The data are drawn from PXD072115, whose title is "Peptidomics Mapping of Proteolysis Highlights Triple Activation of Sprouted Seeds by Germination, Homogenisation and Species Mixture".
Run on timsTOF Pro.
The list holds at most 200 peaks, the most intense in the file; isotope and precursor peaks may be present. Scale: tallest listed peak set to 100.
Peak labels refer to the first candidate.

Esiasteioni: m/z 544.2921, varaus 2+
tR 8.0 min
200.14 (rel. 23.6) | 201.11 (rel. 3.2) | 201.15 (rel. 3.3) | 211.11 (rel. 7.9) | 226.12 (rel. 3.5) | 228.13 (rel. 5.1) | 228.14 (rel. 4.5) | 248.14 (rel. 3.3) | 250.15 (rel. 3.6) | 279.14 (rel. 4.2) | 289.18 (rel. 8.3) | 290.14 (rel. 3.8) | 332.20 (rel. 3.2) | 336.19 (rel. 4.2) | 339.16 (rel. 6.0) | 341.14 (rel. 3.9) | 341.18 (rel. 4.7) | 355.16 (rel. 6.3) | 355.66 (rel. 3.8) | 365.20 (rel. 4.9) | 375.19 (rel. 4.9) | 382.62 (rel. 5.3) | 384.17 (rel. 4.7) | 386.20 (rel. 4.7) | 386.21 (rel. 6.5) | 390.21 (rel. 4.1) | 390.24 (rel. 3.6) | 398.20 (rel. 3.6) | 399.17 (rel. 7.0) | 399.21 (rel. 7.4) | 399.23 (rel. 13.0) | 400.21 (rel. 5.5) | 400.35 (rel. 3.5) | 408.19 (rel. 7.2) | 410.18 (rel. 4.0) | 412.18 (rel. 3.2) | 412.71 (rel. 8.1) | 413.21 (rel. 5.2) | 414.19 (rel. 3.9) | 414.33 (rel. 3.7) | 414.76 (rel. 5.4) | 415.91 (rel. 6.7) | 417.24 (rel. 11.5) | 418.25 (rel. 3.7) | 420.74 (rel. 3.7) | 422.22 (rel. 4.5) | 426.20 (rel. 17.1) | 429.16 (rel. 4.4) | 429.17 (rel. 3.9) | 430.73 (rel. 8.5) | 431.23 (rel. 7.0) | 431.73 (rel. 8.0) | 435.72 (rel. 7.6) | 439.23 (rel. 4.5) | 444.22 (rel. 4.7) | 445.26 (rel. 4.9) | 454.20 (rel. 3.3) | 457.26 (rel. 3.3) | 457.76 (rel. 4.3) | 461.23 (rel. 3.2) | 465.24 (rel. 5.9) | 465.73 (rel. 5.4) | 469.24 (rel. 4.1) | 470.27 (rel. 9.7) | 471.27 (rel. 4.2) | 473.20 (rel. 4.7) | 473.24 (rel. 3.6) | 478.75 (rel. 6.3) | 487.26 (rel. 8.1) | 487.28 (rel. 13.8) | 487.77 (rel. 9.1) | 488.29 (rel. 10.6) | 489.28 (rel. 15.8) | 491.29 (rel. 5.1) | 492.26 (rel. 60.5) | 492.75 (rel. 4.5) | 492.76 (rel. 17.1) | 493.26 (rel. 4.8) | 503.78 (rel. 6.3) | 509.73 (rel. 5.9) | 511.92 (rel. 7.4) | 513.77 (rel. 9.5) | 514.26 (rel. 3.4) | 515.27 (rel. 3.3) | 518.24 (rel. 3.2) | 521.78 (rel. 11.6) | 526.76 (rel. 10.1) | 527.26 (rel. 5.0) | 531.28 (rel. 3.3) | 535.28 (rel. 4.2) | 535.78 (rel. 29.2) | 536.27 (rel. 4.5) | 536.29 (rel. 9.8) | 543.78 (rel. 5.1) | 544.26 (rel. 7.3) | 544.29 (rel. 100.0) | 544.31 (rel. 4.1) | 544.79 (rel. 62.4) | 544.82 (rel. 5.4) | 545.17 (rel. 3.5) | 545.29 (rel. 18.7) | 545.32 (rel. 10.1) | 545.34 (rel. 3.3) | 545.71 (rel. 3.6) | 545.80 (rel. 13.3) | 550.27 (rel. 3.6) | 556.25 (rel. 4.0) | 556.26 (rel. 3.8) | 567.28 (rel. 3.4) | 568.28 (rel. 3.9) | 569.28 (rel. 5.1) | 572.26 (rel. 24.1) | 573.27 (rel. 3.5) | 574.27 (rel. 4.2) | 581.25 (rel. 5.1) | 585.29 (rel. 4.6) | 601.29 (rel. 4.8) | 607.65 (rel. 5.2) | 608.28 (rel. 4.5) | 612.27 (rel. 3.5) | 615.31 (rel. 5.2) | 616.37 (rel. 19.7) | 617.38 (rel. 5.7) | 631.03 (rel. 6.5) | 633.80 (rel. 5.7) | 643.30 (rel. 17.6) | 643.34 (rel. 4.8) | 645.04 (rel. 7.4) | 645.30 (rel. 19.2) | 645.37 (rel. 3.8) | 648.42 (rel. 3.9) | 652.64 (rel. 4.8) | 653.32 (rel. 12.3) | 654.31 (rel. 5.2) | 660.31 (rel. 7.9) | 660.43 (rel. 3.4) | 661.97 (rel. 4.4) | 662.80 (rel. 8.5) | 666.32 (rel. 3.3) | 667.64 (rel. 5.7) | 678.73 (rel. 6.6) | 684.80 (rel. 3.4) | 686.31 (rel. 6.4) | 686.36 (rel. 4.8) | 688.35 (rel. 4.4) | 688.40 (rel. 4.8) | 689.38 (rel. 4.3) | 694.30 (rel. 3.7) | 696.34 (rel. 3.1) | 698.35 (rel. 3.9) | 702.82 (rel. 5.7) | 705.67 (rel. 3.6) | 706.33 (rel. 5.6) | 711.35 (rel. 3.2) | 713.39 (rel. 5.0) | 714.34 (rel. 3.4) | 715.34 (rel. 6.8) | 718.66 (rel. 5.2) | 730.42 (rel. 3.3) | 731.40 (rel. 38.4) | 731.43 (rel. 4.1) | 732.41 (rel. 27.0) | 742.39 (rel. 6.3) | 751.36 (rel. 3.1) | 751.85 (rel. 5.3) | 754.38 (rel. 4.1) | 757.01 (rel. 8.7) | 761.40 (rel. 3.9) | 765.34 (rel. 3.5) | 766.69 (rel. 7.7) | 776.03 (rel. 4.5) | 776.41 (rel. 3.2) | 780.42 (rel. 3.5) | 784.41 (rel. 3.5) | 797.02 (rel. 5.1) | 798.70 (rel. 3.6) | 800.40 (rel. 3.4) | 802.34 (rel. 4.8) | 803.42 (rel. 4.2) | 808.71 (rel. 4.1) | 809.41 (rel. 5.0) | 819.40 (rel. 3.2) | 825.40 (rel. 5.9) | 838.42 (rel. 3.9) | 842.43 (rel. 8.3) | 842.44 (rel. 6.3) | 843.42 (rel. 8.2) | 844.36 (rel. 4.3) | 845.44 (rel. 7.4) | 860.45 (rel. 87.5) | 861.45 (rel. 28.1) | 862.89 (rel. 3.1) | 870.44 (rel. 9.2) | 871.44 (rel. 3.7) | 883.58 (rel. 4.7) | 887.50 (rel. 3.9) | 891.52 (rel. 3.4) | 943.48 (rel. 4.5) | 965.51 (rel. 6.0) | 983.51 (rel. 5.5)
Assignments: 289.18: y3 +AAK; 417.24: y4 +Q; 488.29: y5 +A; 616.37: y6 +K; 731.40: y7 +D; 860.45: y8 +E; 430.73: y8^2+; 487.28: y9^2+ +I; 228.14: b2 +NI; 870.44: b8; 435.72: b8^2+; 399.23: y4-H2O; 713.39: y7-H2O; 842.44: y8-H2O; 843.42: y8-NH3; 422.22: y8-NH3^2+; 478.75: y9-NH3^2+; 211.11: b2-NH3; 339.16: b3-H2O; 454.20: b4-H2O; 653.32: b6-H2O; 654.31: b6-NH3; 200.14: a2; 535.28: precursor-H2O^2+; 535.78: precursor-NH3^2+; 544.29: precursor^2+; 201.15: a2 M+1; 431.23: y8^2+ M+1; 544.79: precursor^2+ M+1; 545.29: precursor^2+ M+2; 732.41: y7 M+1; 861.45: y8 M+1
First choice: NIEDKAQAAK, probability 99%
Theoretical neutral mass: 1086.5669 Da
Matched intensity: 38%
Bonds covered: 8 of 9
Stretches of unproven order: A9-K10